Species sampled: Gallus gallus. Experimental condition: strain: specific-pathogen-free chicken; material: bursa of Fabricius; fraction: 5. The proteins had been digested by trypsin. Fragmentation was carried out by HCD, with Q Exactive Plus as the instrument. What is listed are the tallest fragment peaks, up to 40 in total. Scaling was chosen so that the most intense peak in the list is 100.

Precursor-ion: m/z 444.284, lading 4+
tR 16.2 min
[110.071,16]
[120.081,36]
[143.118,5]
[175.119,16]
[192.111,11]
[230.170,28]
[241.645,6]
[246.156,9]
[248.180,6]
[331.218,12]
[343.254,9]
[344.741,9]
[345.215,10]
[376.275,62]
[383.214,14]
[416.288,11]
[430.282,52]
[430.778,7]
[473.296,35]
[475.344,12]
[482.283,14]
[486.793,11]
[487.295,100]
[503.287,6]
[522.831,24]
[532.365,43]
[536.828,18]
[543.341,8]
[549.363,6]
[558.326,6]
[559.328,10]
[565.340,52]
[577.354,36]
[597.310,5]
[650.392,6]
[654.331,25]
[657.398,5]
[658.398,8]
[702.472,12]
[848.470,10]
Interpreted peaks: 376.275 = y(1) | 475.344 = y(2) | 532.365 = y(3) | 702.472 = y(5) | 331.218 = b(1) | 344.741 = b(2)++ | 487.295 = b(5)++ | 536.828 = b(6)++ | 565.340 = b(7)++ | 650.392 = b(9)++ | 230.170 = whole tag
Rank 1: [TMT6plex]-TK[TMT6plex]GNNVGLGVK[TMT6plex]
Confidence: 0.99
Formula: C70[13C]12H143N18[15N]3O21
Calculated mass: 1773.1081 Da
Matched intensity: 46%
Backbone bonds with an ion: 8 of 10
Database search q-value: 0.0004
From protein: Calponin-1 (CNN1, P26932)
Observed mass: 1773.107 Da
Order taken from the database: G3-N5